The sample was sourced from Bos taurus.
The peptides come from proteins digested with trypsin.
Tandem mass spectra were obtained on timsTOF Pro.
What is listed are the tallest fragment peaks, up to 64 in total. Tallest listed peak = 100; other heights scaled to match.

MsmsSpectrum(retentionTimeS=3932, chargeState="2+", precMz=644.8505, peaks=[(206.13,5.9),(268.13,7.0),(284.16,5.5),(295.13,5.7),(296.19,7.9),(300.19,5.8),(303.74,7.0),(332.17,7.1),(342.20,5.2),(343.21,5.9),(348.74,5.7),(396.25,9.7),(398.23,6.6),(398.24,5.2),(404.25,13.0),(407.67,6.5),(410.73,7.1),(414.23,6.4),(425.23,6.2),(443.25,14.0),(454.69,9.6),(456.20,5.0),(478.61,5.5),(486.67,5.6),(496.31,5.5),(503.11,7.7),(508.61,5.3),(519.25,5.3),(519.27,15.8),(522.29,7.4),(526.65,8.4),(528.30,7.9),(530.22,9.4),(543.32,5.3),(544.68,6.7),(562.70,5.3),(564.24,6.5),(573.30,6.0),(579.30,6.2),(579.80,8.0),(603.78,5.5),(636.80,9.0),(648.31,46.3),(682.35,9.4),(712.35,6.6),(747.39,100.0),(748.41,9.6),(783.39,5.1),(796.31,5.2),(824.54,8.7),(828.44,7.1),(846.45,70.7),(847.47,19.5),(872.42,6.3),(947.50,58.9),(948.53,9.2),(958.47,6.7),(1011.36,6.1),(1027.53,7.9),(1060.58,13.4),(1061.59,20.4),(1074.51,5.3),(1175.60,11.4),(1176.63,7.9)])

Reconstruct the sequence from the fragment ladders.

Charge 2+ and m/z 644.8505 put the neutral mass of the precursor at 1287.686 Da.

y ladder as read from the C-terminus, with water plus a proton (19.018) as the base:
y? 404.25: +385.23 = unidentified residues
y? 519.27: +115.02 = tentatively D
y? 648.31: +129.04 = E
y? 747.39: +99.08 = V
y? 846.45: +99.06 = V
y? 947.50: +101.05 = T
y? 1060.58: +113.08 = L/I
y? 1175.60: +115.02 = D
Subtracting the last y ion from MH+: 113.09 = L/I

Reading the b ions from the N-terminus, with a proton (1.007) as the start:
b? 342.20: +341.19 = unidentified residues
b? 443.25: +101.05 = T

The steps fix LDLTVVE[gap 115.02][gap 385.23], where a mass stands for residues that they leave open. Each L may be isoleucine.

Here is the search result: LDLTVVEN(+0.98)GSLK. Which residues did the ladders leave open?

N(+0.98) weighs 115.027, for the gap of 115.02.
GSLK weighs 385.233, for the gap of 385.23.
Whole peptide: calculated 1287.692 Da, measured 1287.686.

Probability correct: 99%
Annotated peaks:
- b3, 342.20
- y4, 404.25
- b4-H2O, 425.23
- b4, 443.25
- y5, 519.27
- y11-H2O++, 579.30
- y11-NH3++, 579.80
- y6, 648.31
- y7, 747.39
- y8-H2O, 828.44
- y8, 846.45
- y9, 947.50
- y10, 1060.58
- y11, 1175.60